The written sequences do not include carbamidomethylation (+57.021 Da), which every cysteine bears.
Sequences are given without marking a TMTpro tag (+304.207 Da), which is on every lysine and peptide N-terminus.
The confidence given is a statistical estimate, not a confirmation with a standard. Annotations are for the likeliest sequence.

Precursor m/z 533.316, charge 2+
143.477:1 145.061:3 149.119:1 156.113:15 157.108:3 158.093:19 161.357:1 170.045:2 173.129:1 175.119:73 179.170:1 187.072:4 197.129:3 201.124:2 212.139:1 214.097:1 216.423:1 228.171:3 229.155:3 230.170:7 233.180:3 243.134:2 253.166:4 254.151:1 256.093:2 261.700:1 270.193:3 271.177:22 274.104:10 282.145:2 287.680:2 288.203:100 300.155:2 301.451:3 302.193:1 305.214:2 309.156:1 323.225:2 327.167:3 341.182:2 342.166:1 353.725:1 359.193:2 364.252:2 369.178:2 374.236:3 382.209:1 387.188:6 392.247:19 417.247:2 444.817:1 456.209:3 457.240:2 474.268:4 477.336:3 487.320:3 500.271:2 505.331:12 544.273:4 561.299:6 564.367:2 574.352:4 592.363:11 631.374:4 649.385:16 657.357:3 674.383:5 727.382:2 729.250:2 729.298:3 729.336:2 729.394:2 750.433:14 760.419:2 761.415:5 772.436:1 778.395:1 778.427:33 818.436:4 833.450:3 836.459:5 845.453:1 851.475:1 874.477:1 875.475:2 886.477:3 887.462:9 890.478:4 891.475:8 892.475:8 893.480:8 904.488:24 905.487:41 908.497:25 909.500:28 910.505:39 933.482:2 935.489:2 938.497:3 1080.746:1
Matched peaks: 145.061 int. SG, 157.108 y1-H2O, 158.093 y1-NH3, 173.129 int. LS-CO, 175.119 y1, 187.072 int. GE, 201.124 int. LS, 243.134 int. EL, 256.093 int. SGE-H2O, 270.193 y2-H2O, 271.177 y2-NH3, 274.104 int. SGE, 282.145 int. GEL-H2O, 288.203 y2, 300.155 int. GEL, 305.214 whole tag, 364.252 a1, 387.188 int. LSGE, 392.247 b1, 417.247 y3, 457.240 y4-NH3, 474.268 y4, 477.336 a2, 487.320 b2-H2O, 505.331 b2, 544.273 y5-NH3, 561.299 y5, 564.367 a3, 574.352 b3-H2O, 592.363 b3, 631.374 b4-H2O, 649.385 b4, 657.357 y6-NH3, 674.383 y6, 750.433 a5, 760.419 b5-H2O, 778.427 b5
Candidate peptides:
* SLSGELR [probable]
PTMs: only the fixed ones
Chemical formula: C39[13C]7H81N11[15N]2O15
Calculated monoisotopic mass: 1064.6151 Da
Share of listed intensity explained: 56%
Cleavages seen: 6 of 6
Observed mass: 1064.617 Da
Stretches of unproven order: none

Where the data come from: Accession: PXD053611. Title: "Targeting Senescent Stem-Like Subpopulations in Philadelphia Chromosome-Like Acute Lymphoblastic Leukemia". The sample originates from Mus musculus. Cells were lysed, digested, desalted and labelled with TMT16, then pooled. The pool was separated by high-pH HPLC into 40 fractions concatenated to 20. Phosphopeptides were enriched with TiO2 and analysed on a Q Exactive HF. The sample: run type: fraction series; material: leukemia cells from xenograft; health: CRLF2-rearranged Ph-like B-cell acute lymphoblastic leukemia; treatment: ruxolitinib in vivo; extract: TiO2 phosphopeptide enrichment; mixed channels: ruxolitinib 0, 3, 7, 28, 56 days in two xenograft models; fraction: 13. Digested with trypsin. Instrument and fragmentation method: Q Exactive HF, HCD.